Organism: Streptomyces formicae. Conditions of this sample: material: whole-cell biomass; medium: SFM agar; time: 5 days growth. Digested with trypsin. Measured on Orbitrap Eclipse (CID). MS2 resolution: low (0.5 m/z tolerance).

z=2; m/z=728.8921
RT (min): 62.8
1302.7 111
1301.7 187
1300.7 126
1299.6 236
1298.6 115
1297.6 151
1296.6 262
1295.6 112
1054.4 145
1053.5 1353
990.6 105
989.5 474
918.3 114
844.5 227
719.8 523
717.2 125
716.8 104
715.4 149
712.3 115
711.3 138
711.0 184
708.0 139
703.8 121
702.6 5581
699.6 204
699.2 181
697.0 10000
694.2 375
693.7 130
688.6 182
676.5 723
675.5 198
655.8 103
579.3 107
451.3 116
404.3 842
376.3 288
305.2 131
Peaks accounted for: y8 at 1053.5 | b1 at 404.3 | b5 at 844.5 | a1 at 376.3 | p-H2O^2+ at 719.8 | y8 isotope at 1054.4
Suggested sequence: (+304.21)-VPTLEQYM(+15.99)R (probable)
Modifications: a TMTpro tag on the N-terminus and oxidation on M8
Molecular formula: C58[13C]7H106N14[15N]2O19S
Mass error: -1.4 ppm
Bonds covered: 2 of 8
Organism: Streptomyces formicae
Neutral mass: 1455.770 Da